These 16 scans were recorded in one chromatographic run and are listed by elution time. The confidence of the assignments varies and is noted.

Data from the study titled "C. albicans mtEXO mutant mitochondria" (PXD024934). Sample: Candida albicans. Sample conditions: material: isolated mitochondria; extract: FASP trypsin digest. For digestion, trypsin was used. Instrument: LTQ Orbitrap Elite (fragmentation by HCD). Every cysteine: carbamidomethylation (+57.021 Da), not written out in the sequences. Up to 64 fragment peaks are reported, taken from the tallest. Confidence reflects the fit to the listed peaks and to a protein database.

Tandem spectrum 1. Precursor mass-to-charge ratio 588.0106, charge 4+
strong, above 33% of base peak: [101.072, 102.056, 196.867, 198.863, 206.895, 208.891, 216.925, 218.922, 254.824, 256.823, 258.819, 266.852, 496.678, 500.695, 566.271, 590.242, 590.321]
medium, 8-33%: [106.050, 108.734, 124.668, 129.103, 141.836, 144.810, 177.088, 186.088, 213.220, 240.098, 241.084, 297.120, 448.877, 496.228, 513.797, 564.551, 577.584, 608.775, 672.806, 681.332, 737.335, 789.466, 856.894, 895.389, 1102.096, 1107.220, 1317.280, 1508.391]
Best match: KNHEQEHQGQQQEEGQQEAS
Match probability: 0.85
PTMs: none
Precursor error: +5.1 ppm
Explained intensity: 16%
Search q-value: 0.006
Neutral mass: 2348.013 Da
Residues whose order the peaks leave open: K1-Q10, Q12-E14, G15-E18
Assignments:
m/z 106.05: y1 +S
m/z 177.09: y2 +A
m/z 608.78: b10(2+)
m/z 672.81: b11(2+) +Q
m/z 448.88: b11(3+)
m/z 577.58: b14(3+) +QEE
m/z 101.07: imm Q
m/z 102.06: imm E

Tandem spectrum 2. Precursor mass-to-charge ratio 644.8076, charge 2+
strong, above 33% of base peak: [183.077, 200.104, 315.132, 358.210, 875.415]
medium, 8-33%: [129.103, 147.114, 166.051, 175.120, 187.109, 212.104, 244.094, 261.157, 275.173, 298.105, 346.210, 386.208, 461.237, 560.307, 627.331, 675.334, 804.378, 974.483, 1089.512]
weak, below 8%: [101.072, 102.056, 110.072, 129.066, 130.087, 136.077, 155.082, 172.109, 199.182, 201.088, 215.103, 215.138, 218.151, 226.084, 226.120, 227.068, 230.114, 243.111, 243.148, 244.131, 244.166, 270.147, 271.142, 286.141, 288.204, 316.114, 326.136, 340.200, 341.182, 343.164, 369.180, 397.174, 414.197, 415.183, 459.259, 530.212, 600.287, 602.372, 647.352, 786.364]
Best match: AQDVAEDVDAGAK
Match probability: 0.99
PTMs: none
Precursor error: +4.9 ppm
Explained intensity: 66%
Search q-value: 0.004
Neutral mass: 1287.601 Da
Residues whose order the peaks leave open: A1-Q2
Assignments:
m/z 147.11: y1 +K
m/z 218.15: y2 +A
m/z 275.17: y3 +G
m/z 346.21: y4 +A
m/z 461.24: y5 +D
m/z 560.31: y6 +V
m/z 675.33: y7 +D
m/z 804.38: y8 +E
m/z 875.42: y9 +A
m/z 974.48: y10 +V
m/z 1089.51: y11 +D
m/z 200.10: b2 +AQ
m/z 315.13: b3 +D
m/z 414.20: b4 +V
m/z 129.10: y1-H2O
m/z 130.09: y1-NH3
m/z 786.36: y8-H2O
m/z 600.29: y12-H2O(2+)
m/z 183.08: b2-NH3
m/z 298.11: b3-NH3
m/z 397.17: b4-NH3
m/z 172.11: a2
m/z 386.21: a4
m/z 129.07: AG internal
m/z 187.11: DV-CO internal
m/z 201.09: AE internal
m/z 215.10: DV internal
m/z 244.09: QD internal
m/z 286.14: DVA internal
m/z 316.11: AED internal
m/z 343.16: QDV internal
m/z 415.18: DVAE internal
m/z 101.07: imm Q
m/z 102.06: imm E

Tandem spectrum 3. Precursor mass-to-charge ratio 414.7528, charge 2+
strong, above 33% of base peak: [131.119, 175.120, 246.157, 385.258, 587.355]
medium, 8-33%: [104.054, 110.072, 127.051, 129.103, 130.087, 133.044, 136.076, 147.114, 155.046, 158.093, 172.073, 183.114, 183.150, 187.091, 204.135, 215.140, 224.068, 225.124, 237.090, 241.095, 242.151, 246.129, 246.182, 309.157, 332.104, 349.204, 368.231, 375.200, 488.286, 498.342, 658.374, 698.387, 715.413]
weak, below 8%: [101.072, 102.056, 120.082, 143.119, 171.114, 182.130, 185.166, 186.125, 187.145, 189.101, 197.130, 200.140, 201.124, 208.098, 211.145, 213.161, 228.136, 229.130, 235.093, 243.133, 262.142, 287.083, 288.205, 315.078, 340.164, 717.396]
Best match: IQVIEAR
Match probability: 0.98
PTMs: none
Precursor error: +5.5 ppm
Explained intensity: 35%
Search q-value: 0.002
Neutral mass: 827.491 Da
Residues whose order the peaks leave open: none
Assignments:
m/z 175.12: y1 +R
m/z 246.16: y2 +A
m/z 375.20: y3 +E
m/z 488.29: y4 +I
m/z 587.36: y5 +V
m/z 715.41: y6 +Q
m/z 242.15: b2 +IQ
m/z 158.09: y1-NH3
m/z 229.13: y2-NH3
m/z 698.39: y6-NH3
m/z 349.20: y6-H2O(2+)
m/z 225.12: b2-NH3
m/z 101.07: imm Q
m/z 102.06: imm E

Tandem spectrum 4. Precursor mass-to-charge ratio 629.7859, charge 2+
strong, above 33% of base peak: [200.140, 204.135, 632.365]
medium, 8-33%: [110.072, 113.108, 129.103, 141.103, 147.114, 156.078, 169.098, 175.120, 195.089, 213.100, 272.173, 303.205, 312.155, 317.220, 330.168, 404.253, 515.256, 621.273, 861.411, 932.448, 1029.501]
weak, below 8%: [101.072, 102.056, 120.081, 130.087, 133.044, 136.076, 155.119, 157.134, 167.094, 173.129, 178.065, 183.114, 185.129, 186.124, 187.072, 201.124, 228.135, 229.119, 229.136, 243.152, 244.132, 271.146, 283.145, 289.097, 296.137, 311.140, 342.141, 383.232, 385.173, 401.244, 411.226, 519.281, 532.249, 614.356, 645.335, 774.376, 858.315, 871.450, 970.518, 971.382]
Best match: no reliable match
Neutral mass: 1257.557 Da

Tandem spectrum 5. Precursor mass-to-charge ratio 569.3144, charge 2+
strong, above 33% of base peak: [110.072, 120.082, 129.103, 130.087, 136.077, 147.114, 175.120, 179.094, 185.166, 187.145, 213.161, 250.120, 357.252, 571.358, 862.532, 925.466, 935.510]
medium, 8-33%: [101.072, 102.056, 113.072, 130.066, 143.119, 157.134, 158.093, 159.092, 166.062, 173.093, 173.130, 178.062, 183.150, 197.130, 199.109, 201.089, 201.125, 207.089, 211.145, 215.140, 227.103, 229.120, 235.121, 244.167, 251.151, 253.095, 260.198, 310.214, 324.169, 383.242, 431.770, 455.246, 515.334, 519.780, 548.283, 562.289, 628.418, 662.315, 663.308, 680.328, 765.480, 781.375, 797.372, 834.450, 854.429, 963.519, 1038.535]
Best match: RFMSASTPIK
Match probability: 0.70
Neutral mass: 1136.614 Da
Assignments:
m/z 147.11: y1 +K
m/z 260.20: y2 +I
m/z 357.25: y3 +P
m/z 834.45: y8
m/z 680.33: b6
m/z 781.38: b7 +T
m/z 129.10: y1-H2O
m/z 130.09: y1-NH3
m/z 963.52: y9-H2O
m/z 662.32: b6-H2O
m/z 663.31: b6-NH3
m/z 120.08: imm F

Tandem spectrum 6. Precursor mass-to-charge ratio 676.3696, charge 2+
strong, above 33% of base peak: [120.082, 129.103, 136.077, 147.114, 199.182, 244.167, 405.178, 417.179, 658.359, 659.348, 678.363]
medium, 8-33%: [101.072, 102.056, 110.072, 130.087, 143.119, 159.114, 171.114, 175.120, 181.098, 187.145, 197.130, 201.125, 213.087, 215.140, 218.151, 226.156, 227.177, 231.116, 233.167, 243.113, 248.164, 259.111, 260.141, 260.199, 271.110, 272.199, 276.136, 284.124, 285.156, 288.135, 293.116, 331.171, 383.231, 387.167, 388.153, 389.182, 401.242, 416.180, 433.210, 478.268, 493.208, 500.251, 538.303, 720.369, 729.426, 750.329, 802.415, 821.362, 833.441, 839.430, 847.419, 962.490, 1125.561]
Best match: LIYELSESNKR
Match probability: 0.75
Neutral mass: 1350.725 Da
Assignments:
m/z 175.12: y1 +R
m/z 720.37: y6
m/z 962.49: y8 +EL
m/z 1125.56: y9 +Y
m/z 227.18: b2 +LI
m/z 199.18: a2
m/z 102.06: imm E
m/z 136.08: imm Y

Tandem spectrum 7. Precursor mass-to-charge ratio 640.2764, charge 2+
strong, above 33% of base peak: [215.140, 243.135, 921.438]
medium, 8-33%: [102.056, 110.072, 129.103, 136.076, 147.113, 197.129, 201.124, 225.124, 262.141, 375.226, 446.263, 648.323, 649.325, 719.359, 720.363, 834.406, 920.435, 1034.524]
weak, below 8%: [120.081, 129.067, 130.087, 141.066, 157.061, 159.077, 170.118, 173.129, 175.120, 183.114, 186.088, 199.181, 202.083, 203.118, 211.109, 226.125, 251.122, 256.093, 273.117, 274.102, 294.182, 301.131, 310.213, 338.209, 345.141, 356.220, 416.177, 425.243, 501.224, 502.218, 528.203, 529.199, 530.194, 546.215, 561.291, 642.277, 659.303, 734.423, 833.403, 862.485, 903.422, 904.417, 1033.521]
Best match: FMHYFYEDK
Match probability: 0.35
Neutral mass: 1278.538 Da
Assignments:
m/z 147.11: y1 +K
m/z 262.14: y2 +D
m/z 501.22: y7(2+)
m/z 416.18: b3 +FMH
m/z 129.10: y1-H2O
m/z 130.09: y1-NH3
m/z 251.12: a2
m/z 102.06: imm E
m/z 110.07: imm H
m/z 120.08: imm F
m/z 136.08: imm Y

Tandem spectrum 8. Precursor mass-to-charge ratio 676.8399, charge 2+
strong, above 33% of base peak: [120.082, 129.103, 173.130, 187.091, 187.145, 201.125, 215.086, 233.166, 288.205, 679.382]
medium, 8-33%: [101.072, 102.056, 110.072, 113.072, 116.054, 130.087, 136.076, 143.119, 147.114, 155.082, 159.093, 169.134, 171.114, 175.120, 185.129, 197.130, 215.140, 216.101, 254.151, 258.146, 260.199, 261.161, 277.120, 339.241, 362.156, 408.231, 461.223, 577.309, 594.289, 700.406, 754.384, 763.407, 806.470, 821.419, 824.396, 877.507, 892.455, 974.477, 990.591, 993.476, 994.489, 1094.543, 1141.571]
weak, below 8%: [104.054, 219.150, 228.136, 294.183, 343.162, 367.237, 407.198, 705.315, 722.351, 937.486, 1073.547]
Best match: no confident match
Neutral mass: 1351.665 Da

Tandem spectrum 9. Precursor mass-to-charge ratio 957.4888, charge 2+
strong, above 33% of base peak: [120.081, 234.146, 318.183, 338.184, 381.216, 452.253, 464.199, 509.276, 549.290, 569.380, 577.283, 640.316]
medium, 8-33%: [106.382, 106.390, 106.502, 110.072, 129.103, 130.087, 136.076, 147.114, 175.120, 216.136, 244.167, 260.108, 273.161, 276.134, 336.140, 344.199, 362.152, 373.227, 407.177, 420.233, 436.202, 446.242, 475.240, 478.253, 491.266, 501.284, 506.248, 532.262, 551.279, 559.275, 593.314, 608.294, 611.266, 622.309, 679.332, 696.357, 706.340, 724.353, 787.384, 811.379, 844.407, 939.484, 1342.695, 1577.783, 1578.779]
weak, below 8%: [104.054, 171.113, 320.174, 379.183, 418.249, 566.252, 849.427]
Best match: not identified
Neutral mass: 1912.963 Da

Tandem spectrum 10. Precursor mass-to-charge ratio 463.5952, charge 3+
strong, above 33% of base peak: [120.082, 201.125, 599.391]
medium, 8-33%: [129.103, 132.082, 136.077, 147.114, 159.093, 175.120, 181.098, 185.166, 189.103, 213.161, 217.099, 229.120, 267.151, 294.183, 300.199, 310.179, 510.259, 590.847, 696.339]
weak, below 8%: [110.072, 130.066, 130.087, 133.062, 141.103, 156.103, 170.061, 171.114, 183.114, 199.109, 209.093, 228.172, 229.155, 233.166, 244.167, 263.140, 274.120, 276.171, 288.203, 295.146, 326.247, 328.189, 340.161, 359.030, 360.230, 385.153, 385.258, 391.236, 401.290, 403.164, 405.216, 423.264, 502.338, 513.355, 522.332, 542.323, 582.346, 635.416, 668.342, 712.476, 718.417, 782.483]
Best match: no reliable match
Neutral mass: 1387.764 Da

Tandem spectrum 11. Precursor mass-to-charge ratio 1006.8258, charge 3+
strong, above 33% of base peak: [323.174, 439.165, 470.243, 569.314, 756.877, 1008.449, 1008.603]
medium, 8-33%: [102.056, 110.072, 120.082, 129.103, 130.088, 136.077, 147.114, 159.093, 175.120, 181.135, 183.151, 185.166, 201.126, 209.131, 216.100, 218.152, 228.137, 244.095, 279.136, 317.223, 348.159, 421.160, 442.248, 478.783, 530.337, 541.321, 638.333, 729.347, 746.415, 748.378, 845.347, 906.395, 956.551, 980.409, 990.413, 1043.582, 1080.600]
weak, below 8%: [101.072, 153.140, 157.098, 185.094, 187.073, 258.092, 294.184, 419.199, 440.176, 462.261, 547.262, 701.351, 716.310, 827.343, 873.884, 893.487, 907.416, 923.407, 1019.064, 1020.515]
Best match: LVPSYAGATEEIENEDQESPLTDNVVAK
Match probability: 0.90
PTMs: none
Precursor error: +6.7 ppm
Explained intensity: 19%
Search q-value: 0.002
Neutral mass: 3017.456 Da
Residues whose order the peaks leave open: L1-E18, P20-L21, T22-D23, N24-V25
Assignments:
m/z 147.11: y1 +K
m/z 218.15: y2 +A
m/z 317.22: y3 +V
m/z 530.34: y5 +NV
m/z 746.42: y7 +TD
m/z 956.55: y9 +PL
m/z 478.78: y9(2+)
m/z 1043.58: y10 +S
m/z 129.10: y1-H2O
m/z 130.09: y1-NH3
m/z 201.13: y2-NH3
m/z 185.17: a2
m/z 101.07: imm Q
m/z 102.06: imm E
m/z 136.08: imm Y

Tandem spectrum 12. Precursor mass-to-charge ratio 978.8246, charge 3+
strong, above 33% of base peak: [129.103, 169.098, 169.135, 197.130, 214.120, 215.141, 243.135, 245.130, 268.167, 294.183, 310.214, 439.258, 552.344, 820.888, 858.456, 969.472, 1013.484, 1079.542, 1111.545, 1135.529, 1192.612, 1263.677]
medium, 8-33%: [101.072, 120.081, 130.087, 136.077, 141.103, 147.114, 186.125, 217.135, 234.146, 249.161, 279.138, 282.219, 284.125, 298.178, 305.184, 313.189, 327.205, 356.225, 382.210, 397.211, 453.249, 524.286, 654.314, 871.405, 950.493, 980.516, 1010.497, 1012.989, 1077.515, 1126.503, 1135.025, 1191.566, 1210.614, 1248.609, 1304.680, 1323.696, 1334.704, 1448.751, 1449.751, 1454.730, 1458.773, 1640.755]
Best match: unidentified
Neutral mass: 2933.452 Da

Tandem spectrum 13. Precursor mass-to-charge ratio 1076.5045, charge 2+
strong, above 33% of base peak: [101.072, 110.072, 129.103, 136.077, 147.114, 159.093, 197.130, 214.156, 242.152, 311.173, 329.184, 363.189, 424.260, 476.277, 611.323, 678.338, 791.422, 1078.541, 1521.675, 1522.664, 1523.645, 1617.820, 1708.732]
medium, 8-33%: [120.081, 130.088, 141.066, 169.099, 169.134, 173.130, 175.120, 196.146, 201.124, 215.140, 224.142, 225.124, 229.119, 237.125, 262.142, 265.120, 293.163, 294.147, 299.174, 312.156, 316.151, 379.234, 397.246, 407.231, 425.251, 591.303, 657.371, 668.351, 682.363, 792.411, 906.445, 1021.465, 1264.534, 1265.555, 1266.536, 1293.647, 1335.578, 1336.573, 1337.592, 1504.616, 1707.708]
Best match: no peptide assigned
Neutral mass: 2150.994 Da

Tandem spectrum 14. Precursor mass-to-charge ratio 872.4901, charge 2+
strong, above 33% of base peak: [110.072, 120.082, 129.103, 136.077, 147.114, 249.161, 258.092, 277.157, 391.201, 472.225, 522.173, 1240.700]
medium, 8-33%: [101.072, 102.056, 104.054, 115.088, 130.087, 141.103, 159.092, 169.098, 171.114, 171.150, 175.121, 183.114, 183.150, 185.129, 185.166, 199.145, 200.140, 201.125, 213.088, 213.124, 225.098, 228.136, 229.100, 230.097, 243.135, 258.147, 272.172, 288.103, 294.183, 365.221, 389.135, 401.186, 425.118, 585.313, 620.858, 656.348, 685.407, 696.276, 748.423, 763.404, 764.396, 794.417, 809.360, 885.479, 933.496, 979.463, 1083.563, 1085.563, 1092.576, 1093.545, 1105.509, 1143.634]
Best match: YLNIPPIGIPDAVFSK
Match probability: 0.85
PTMs: none
Precursor error: +2.8 ppm
Explained intensity: 39%
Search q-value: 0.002
Neutral mass: 1742.966 Da
Residues whose order the peaks leave open: Y1-L2, P5-I9, P10-S15
Assignments:
m/z 147.11: y1 +K
m/z 763.40: y7
m/z 1240.70: y12
m/z 620.86: y12(2+)
m/z 277.16: b2 +YL
m/z 391.20: b3 +N
m/z 129.10: y1-H2O
m/z 130.09: y1-NH3
m/z 249.16: a2
m/z 365.22: PPIG internal
m/z 120.08: imm F
m/z 136.08: imm Y

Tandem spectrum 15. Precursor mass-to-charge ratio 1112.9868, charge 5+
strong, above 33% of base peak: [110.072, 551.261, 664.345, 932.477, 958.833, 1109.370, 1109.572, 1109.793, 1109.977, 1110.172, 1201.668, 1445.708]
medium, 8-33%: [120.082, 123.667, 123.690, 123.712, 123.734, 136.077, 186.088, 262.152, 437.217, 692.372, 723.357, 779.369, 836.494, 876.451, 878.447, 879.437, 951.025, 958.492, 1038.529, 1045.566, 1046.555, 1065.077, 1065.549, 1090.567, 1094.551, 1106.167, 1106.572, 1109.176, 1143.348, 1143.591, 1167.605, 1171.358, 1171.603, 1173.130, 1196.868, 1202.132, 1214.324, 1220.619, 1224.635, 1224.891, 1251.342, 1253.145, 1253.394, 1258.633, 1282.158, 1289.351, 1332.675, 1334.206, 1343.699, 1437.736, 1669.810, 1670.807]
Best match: unknown
Neutral mass: 5559.898 Da

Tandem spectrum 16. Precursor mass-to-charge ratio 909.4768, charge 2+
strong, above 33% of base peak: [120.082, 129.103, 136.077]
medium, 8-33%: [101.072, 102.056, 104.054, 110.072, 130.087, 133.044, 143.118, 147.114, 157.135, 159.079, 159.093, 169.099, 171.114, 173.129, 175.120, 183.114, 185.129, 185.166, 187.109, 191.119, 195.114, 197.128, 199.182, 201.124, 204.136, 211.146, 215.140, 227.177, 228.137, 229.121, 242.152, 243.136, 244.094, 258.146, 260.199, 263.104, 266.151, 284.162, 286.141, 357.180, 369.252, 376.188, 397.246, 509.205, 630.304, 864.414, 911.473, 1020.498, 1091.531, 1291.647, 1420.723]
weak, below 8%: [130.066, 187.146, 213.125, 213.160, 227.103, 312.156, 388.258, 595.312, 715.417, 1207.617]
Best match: no peptide assigned
Neutral mass: 1816.939 Da